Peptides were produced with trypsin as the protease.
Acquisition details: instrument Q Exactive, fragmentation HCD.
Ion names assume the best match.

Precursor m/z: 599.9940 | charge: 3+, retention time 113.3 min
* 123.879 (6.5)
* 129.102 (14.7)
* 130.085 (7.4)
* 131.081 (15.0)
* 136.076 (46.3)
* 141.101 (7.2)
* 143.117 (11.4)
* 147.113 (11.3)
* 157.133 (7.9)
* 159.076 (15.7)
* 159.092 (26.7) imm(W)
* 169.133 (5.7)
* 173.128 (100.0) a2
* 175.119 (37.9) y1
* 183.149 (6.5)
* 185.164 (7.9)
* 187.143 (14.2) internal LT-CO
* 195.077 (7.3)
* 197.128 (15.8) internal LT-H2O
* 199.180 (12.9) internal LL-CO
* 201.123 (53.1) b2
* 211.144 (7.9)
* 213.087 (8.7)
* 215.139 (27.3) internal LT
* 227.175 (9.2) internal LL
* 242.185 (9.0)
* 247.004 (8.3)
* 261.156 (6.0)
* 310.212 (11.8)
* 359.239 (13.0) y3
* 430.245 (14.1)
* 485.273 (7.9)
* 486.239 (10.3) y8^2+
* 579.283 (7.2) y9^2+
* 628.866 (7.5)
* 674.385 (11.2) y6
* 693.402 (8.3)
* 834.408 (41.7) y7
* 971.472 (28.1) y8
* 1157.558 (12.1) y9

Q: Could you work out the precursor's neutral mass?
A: The m/z less the proton mass (1.00728), all multiplied by 3, is 1796.960 Da.

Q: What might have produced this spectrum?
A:
- SLLTLLWHC(+57.02)SLDALR: near certain, 99%

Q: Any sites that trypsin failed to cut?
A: None were missed.

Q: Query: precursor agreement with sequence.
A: The m/z calculates to 599.9942, so the error is -0.3 ppm.